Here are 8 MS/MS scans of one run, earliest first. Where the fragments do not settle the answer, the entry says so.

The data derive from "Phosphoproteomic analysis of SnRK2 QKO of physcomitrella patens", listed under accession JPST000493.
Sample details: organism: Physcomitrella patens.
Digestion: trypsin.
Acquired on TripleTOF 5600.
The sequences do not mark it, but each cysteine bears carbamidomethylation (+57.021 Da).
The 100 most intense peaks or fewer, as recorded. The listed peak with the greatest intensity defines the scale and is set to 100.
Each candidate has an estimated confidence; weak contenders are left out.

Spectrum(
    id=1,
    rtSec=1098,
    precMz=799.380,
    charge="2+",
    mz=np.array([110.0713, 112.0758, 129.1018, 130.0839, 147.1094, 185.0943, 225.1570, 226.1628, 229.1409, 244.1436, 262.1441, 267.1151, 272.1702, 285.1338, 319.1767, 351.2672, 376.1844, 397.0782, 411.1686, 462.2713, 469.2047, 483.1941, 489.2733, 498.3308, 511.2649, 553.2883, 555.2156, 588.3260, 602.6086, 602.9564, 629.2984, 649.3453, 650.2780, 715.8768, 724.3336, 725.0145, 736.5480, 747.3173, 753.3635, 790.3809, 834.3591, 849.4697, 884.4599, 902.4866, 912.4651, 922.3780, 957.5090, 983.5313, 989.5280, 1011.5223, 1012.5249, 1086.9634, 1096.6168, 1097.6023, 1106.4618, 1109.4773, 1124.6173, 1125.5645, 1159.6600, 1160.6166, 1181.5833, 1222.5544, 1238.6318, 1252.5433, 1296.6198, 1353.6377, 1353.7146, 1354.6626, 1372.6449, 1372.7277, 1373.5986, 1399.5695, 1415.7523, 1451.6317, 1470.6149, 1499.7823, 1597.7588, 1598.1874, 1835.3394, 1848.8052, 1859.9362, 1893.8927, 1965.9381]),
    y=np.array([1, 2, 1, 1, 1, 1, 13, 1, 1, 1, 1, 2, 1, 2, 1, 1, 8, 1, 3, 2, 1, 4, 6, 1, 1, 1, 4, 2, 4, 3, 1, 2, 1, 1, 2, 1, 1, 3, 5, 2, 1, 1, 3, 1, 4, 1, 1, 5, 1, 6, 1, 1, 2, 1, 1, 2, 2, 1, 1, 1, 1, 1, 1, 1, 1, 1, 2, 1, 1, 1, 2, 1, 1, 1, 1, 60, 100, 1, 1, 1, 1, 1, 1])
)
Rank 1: S(ph)RDGISSNLVLGGDK
Confidence in the match: fairly confident
Other candidates: none close
Cleavages seen: 8 of 14; Observed mass: 1596.745 Da
Peak identities: p+ at 1597.7588, y4+ at 376.1844, b10-H3PO4+ at 1011.5223, y5+ at 489.2733, b9-H3PO4+ at 912.4651, b11-H3PO4+ at 1124.6173, y6+ at 588.3260, p-H2O++ at 790.3809, b10+ at 1109.4773, y14++ at 715.8768, b13-H3PO4+ at 1238.6318, y2+ at 262.1441, y9+ at 902.4866, b5-H3PO4+ at 511.2649, y10+ at 989.5280, y1-H2O+ at 129.1018, b10-H3PO4+ iso1 at 1012.5249, y1-NH3+ at 130.0839, y1+ at 147.1094, b11+ at 1222.5544, b14+ at 1451.6317

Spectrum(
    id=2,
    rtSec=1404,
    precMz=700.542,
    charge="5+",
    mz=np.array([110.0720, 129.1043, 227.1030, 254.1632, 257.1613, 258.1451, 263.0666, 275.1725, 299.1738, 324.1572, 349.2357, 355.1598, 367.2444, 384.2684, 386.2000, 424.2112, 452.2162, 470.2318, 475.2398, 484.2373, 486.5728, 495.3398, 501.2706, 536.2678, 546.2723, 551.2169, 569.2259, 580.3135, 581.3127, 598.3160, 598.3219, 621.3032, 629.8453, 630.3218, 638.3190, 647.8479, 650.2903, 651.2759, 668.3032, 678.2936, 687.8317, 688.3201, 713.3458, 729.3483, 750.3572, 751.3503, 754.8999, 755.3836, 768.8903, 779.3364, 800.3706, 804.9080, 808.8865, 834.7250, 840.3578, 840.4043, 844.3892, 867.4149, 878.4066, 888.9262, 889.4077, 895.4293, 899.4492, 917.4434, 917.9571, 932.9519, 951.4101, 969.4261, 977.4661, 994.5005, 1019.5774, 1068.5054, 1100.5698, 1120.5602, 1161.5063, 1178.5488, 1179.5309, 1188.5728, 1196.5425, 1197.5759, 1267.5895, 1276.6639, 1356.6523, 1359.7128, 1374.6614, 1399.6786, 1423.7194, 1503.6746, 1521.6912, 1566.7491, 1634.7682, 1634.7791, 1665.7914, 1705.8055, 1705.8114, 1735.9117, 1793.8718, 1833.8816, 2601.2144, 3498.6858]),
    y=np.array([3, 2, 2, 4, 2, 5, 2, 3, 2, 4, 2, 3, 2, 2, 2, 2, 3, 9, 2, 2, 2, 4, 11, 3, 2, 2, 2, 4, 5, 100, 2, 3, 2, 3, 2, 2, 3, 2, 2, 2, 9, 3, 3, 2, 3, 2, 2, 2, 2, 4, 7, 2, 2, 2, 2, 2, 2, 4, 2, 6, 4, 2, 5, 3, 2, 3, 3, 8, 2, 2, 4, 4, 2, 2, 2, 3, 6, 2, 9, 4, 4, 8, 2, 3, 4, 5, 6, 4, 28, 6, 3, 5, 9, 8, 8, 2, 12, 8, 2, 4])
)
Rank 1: RPLKPSRS(ph)DAADM(ox)LAQVESNHTVVSDPPEQK
Confidence in the match: tentative
Other candidates: RPLKPS(ph)RSDAADM(ox)LAQVESNHTVVSDPPEQK (tentative)
Too few site-determining ions to place the modification firmly.
Observed mass: 3497.674 Da
Peak identities (first sequence): b13+ at 1521.6912, y16+ at 1793.8718, y4+ at 501.2706, b12++ at 687.8317, y15+ at 1665.7914, b15+ at 1705.8114, b12-H3PO4+ at 1276.6639, b16+ at 1833.8816, y7+ at 800.3706, y14+ at 1566.7491, b13-H3PO4+ at 1423.7194, y16-NH3++ at 888.9262, y8+ at 899.4492, y2-NH3+ at 258.1451, y5-H2O+ at 580.3135, p+ at 3498.6858, b4+ at 495.3398, b2+ at 254.1632, b23+++ at 867.4149, internal PPE at 324.1572, b13-H2O+ at 1503.6746, b9-H3PO4+ at 1019.5774, b12+ at 1374.6614, y2+ at 275.1725, b11++ at 630.3218, y6+ at 713.3458, b11-H2O++ at 621.3032, internal PPEQ at 452.2162, b16++ at 917.4434, internal PEQ at 355.1598, imm H at 110.0720, b14+ at 1634.7682, y17++ at 932.9519, internal PE at 227.1030, b12-H2O+ at 1356.6523, y1-H2O+ at 129.1043, b14-H3PO4++ at 768.8903, b15-H2O++ at 844.3892, y4-NH3+ at 484.2373, b14-H2O++ at 808.8865, y3-H2O+ at 386.2000, b16-H3PO4+ at 1735.9117, b3+ at 367.2444, y2-H2O+ at 257.1613, internal AQV at 299.1738, b3-H2O+ at 349.2357, b10+ at 1188.5728, y5+ at 598.3219

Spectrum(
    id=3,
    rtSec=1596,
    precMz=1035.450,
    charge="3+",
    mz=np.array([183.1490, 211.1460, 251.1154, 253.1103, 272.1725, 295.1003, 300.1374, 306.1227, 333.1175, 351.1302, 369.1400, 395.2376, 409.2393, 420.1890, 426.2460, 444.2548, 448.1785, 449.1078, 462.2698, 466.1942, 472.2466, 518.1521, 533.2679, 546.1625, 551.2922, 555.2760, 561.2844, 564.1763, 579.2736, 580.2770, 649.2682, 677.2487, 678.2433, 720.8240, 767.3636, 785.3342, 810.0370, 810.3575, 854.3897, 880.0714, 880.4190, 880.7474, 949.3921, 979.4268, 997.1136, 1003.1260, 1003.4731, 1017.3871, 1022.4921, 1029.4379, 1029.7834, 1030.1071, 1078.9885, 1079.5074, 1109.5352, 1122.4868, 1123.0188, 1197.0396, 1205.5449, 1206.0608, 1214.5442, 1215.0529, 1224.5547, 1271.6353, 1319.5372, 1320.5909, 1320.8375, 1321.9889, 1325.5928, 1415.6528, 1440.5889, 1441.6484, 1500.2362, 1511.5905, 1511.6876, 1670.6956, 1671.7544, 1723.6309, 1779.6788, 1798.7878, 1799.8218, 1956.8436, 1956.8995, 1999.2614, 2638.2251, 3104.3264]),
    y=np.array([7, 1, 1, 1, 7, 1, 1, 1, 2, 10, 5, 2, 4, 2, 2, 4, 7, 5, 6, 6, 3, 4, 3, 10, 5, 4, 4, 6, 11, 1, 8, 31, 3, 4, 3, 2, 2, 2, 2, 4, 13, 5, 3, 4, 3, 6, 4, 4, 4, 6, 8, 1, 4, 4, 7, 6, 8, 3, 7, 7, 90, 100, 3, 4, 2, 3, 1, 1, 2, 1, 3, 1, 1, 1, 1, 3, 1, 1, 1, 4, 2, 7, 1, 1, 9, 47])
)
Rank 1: (pyro)-QTSS(ph)PLPSSSLGTQTEDTDSPASGETAHPR
Confidence in the match: leaning
Other candidates: (pyro)-QT(ph)SSPLPSSSLGTQTEDTDSPASGETAHPR (doubtful); (pyro)-QTS(ph)SPLPSSSLGTQTEDTDSPASGETAHPR (doubtful)
Too few site-determining ions to place the modification firmly.
Observed mass: 3103.328 Da
Peak identities (first sequence): y24++ iso1 at 1215.0529, y24++ at 1214.5442, p+ at 3104.3264, b6+ at 677.2487, b6-H3PO4+ at 579.2736, b5-H2O+ at 546.1625, y26+ at 2638.2251, y19+ at 1956.8436, y2+ at 272.1725, y11+ at 1109.5352, y24-H2O++ at 1205.5449, y22++ at 1122.4868, b5-H3PO4+ at 466.1942, b5+ at 564.1763, p-H2O+++ at 1029.4379, b4-H3PO4+ at 369.1400, b4-H2O+ at 449.1078, y11++ at 555.2760, y21++ at 1078.9885, y17+ at 1798.7878, y10+ at 1022.4921, b10-H2O+ at 1017.3871, y14++ at 720.8240, y7+ at 767.3636, y12+ at 1224.5547, y16+ at 1670.6956, y15++ at 785.3342, y13+ at 1325.5928, b6-H3PO4+ iso1 at 580.2770

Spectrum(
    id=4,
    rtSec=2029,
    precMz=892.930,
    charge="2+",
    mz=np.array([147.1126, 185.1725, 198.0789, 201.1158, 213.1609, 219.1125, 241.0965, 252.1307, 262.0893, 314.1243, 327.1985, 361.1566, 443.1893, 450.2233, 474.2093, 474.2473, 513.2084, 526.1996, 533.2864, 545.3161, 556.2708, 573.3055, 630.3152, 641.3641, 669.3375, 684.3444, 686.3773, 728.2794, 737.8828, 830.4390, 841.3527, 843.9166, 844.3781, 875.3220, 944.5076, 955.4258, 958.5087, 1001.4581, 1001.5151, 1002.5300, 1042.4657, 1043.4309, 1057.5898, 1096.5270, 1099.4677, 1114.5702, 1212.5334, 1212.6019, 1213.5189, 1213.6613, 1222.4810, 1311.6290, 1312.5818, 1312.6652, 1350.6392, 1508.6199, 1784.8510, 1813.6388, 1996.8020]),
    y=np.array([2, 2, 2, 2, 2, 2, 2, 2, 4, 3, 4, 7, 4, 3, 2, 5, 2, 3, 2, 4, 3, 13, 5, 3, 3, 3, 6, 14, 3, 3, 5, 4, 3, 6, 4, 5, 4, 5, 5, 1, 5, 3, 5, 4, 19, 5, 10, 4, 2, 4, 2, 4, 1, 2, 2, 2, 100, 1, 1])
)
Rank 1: LVNM(ox)VLGSNLPSETS(ph)K
Confidence in the match: tentative
Other candidates: LVNM(ox)VLGSNLPSET(ph)SK (doubtful); LVNM(ox)VLGSNLPS(ph)ETSK (doubtful)
Too few site-determining ions to place the modification firmly.
Observed mass: 1783.845 Da
Peak identities (first sequence): p+ at 1784.8510, y10+ at 1099.4677, y6+ at 728.2794, b5+ at 573.3055, y11+ at 1212.5334, internal VNM(ox) at 361.1566, b6+ at 686.3773, y8+ at 955.4258, y9+ at 1042.4657, b10+ at 1057.5898, b4+ at 474.2473, y6-H3PO4+ at 630.3152, y11-H3PO4+ at 1114.5702, b3+ at 327.1985, y12-H3PO4+ at 1213.6613, y12+ at 1311.6290, y4-H2O+ at 526.1996, b5-NH3+ at 556.2708, b8+ at 830.4390, y1+ at 147.1126, b2+ at 213.1609, y9-NH3++ at 513.2084

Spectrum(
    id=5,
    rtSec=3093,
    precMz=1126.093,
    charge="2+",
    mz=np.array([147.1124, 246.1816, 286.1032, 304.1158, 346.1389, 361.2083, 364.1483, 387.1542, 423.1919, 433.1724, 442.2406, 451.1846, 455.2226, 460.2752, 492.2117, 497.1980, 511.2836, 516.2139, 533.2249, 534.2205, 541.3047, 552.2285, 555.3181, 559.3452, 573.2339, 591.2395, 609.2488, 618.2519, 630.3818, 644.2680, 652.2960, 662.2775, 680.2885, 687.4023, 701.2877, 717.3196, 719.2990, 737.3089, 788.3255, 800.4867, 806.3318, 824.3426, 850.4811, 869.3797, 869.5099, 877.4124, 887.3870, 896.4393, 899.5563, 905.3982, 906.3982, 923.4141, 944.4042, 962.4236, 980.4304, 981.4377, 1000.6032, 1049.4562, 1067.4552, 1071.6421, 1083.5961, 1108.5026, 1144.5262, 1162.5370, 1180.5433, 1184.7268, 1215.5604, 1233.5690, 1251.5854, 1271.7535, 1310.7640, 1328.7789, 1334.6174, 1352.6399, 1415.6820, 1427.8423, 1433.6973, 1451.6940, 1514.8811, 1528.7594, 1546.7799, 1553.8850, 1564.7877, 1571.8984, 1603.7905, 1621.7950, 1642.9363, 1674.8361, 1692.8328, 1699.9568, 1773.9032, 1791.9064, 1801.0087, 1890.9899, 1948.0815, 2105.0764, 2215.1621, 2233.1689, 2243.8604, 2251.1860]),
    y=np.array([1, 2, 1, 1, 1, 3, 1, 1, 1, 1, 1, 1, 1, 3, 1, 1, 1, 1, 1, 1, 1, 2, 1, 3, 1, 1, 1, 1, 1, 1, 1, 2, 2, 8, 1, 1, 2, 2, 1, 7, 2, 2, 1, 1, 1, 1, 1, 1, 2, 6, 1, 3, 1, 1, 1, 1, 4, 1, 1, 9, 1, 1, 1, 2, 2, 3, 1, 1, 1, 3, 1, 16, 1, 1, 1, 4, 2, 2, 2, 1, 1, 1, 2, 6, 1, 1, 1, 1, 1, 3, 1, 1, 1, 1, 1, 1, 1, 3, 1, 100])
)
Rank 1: STDFTGAGSVGSIATVIGAVVDVK
Confidence in the match: confident
Other candidates: none close
Cleavages seen: 21 of 23; Observed mass: 2250.171 Da
Peak identities: p+ at 2251.1860, y14+ at 1328.7789, y11+ at 1071.6421, y7+ at 687.4023, y8+ at 800.4867, y17+ at 1571.8984, b10-H2O+ at 905.3982, y10+ at 1000.6032, y15+ at 1427.8423, y4+ at 460.2752, b10+ at 923.4141, y19+ at 1699.9568, y13+ at 1271.7535, y5+ at 559.3452, y3+ at 361.2083, y12+ at 1184.7268, y16+ at 1514.8811, y9+ at 899.5563, b7+ at 680.2885, b13-H2O+ at 1162.5370, b17+ at 1564.7877, b13+ at 1180.5433, b16-H2O+ at 1433.6973, b9+ at 824.3426, b9-H2O+ at 806.3318, y2+ at 246.1816, b7-H2O+ at 662.2775, b5+ at 552.2285, b8+ at 737.3089, b8-H2O+ at 719.2990, b16+ at 1451.6940, y6+ at 630.3818, y20+ at 1801.0087, b20+ at 1791.9064, b11+ at 980.4304, b17-H2O+ at 1546.7799, b14+ at 1251.5854, y18+ at 1642.9363, b10-H2O+ iso1 at 906.3982, b12-H2O+ at 1049.4562, b21+ at 1890.9899, b19+ at 1692.8328, b11-H2O+ at 962.4236, b3+ at 304.1158, b5-H2O+ at 534.2205, b12+ at 1067.4552, b6+ at 609.2488, b15+ at 1352.6399, b14-H2O+ at 1233.5690, y19++ at 850.4811, b6-H2O+ at 591.2395, b20-H2O+ at 1773.9032, b19-H2O+ at 1674.8361, b15-H2O+ at 1334.6174, b18+ at 1621.7950, b4+ at 451.1846, y14-H2O+ at 1310.7640, b23+ at 2105.0764, a7+ at 652.2960, y21+ at 1948.0815, internal TDF at 364.1483, y17-H2O+ at 1553.8850, b11+ iso1 at 981.4377, internal TDF-H2O at 346.1389, y1+ at 147.1124, b3-H2O+ at 286.1032, b4-H2O+ at 433.1724, b18-H2O+ at 1603.7905

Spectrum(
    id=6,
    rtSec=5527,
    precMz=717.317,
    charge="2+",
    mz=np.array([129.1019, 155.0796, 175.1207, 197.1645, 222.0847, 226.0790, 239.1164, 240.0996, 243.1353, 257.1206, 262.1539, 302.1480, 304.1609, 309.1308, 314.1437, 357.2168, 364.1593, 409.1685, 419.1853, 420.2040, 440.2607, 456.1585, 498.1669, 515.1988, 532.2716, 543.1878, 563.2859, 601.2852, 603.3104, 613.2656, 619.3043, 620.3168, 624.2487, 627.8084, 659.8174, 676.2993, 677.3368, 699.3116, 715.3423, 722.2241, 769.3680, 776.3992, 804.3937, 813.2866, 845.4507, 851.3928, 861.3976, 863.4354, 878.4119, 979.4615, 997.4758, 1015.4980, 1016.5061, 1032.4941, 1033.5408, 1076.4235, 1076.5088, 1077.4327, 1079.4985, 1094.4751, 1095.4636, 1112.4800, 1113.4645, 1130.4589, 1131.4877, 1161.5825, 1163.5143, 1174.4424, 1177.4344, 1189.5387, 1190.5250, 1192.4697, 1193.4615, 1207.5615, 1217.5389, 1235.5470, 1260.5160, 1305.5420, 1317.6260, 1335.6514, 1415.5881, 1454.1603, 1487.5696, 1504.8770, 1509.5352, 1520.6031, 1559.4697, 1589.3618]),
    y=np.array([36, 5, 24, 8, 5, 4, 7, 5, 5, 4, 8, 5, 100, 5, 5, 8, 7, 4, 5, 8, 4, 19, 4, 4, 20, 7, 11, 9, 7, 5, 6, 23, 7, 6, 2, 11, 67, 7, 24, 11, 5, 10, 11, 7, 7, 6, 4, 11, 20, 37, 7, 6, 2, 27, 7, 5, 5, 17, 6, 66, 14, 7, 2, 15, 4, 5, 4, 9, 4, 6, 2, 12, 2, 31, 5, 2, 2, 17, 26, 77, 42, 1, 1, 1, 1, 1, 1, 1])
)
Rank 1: KIDTYNS(ph)LDER
Confidence in the match: confident
Other candidates: none close
Cleavages seen: 7 of 10; Observed mass: 1432.619 Da
Peak identities: y2+ at 304.1609, y9-H3PO4+ at 1094.4751, y8-H3PO4+ at 979.4615, y10-H3PO4+ at 1207.5615, b9-H3PO4+ at 1032.4941, y1+ at 175.1207, y6-H3PO4+ at 715.3423, y4+ at 532.2716, y7-H3PO4+ at 878.4119, y8+ at 1077.4327, y10+ at 1305.5420, b9+ at 1130.4589, y9+ at 1192.4697, b7-H3PO4+ at 804.3937, y5-H3PO4+ at 601.2852, y9-H2O+ at 1174.4424, b3+ at 357.2168, b9-H2O+ at 1112.4800, b5-H2O+ at 603.3104, y3+ at 419.1853, b4-H2O+ at 440.2607, b9-NH3+ at 1113.4645

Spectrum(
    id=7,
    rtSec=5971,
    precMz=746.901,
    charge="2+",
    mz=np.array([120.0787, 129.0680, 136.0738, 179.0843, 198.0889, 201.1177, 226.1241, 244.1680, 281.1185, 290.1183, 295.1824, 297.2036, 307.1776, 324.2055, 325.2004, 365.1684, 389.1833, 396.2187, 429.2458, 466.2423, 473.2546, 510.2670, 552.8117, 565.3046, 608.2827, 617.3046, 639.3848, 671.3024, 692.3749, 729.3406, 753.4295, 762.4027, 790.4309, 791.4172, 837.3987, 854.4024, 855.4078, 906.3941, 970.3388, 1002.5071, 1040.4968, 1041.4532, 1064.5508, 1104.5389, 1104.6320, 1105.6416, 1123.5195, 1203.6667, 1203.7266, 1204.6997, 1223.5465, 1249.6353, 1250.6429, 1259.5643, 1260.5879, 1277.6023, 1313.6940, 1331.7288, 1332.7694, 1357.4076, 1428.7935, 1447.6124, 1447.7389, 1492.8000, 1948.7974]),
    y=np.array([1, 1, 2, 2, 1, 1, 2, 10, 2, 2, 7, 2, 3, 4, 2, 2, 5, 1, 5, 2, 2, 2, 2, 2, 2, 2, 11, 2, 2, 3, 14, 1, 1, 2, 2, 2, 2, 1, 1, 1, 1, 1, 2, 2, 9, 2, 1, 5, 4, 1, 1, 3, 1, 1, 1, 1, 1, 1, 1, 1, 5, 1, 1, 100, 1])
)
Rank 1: FIPPAIHNSSANPK
Confidence in the match: tentative
Other candidates: none close
Observed mass: 1491.787 Da
Peak identities: b6+ at 639.3848, y2+ at 244.1680, y4+ at 429.2458, b12+ at 1249.6353, b10+ at 1064.5508, y8+ at 854.4024, imm F at 120.0787, b12+ iso1 at 1250.6429

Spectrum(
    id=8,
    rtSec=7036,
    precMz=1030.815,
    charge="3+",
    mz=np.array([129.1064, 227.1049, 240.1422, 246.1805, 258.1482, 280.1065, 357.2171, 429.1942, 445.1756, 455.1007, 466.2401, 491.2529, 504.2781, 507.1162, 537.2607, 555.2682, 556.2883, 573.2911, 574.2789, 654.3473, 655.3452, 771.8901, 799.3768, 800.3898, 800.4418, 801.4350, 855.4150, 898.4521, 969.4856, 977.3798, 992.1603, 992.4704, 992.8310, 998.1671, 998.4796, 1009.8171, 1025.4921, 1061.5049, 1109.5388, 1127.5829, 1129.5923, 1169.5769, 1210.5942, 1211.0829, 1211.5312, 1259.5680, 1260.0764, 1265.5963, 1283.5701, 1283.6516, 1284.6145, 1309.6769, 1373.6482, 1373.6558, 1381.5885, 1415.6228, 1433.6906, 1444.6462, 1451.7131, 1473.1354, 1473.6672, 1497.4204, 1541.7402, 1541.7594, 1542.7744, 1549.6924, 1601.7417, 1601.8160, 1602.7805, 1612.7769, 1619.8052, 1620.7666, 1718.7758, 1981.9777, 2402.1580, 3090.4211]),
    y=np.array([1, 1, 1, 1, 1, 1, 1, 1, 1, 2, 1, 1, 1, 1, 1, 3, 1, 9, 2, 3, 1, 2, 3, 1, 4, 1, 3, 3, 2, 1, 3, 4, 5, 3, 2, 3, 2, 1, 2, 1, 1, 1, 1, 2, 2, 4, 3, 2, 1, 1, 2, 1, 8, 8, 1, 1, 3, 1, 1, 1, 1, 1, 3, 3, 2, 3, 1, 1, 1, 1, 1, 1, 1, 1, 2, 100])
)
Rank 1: KEESVPEVASASS(ph)PAPAPM(ox)AEEPKAEEVK
Confidence in the match: leaning
Other candidates: KEESVPEVASAS(ph)SPAPAPM(ox)AEEPKAEEVK (doubtful); KEESVPEVAS(ph)ASSPAPAPM(ox)AEEPKAEEVK (doubtful)
Too few site-determining ions to place the modification firmly.
Observed mass: 3089.423 Da
Peak identities (first sequence): p+ at 3090.4211, b5+ at 573.2911, y12+ at 1373.6558, y24++ at 1259.5680, y7+ at 800.4418, y14+ at 1541.7594, b5-H2O+ at 555.2682, y24++ iso1 at 1260.0764, y16++ at 855.4150, b15+ at 1549.6924, b7+ at 799.3768, b8+ at 898.4521, p-H3PO4+++ at 998.1671, internal PKAEEV at 654.3473, b11-H2O+ at 1109.5388, y14+ iso1 at 1542.7744, b9+ at 969.4856, y2+ at 246.1805, y3-H2O+ at 357.2171, y10+ at 1129.5923, y24-H3PO4++ at 1210.5942, y28-NH3++ at 1473.1354, b2+ at 258.1482, internal AEEV at 429.1942, internal PM(ox)AE at 445.1756, y10-H2O++ at 556.2883, b13+ at 1381.5885, b15-H3PO4+ at 1451.7131, y15+ at 1612.7769, b17-H3PO4+ at 1619.8052, internal PKAEEV iso1 at 655.3452